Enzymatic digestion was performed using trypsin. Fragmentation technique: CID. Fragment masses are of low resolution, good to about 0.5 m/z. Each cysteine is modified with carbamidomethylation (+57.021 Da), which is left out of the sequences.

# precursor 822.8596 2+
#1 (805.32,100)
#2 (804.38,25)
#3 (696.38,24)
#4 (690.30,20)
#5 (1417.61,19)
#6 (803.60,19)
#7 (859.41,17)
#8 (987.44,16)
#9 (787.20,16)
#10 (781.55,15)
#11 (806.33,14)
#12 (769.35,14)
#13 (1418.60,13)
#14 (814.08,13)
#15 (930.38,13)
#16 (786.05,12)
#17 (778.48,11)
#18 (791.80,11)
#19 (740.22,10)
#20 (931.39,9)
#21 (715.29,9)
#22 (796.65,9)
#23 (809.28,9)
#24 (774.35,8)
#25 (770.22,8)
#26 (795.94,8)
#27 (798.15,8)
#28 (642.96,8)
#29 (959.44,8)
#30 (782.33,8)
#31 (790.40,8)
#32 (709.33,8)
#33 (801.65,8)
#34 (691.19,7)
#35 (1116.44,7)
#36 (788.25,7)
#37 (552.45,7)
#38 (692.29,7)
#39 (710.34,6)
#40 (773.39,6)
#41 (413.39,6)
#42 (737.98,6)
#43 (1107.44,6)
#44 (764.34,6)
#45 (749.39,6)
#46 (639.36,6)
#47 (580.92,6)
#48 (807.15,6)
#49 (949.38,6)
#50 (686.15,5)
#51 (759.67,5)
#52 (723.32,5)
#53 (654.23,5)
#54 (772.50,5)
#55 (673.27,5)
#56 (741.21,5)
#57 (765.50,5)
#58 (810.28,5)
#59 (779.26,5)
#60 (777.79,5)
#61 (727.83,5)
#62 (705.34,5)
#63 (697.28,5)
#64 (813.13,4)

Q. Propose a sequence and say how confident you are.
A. VQGEDEGAYGSGGYQK
Match confidence: fairly confident
Runners-up: VQEEDGGAYGSGGYQK (doubtful)
Different peptides fit this precursor.

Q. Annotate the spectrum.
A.
639.36  y6
696.38  y7 +G
859.41  y8 +Y
930.38  y9 +A
987.44  y10 +G
1116.44  y11 +E
1417.61  y14 +GED
709.33  y14^2
773.39  y15^2 +Q
715.29  b7
949.38  b9 +AY
769.35  b8-17
814.08  parent-18^2
770.22  b8-17 iso1
1418.60  y14 iso1

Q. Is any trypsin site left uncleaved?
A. Zero.

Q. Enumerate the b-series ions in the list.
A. b7 and b9.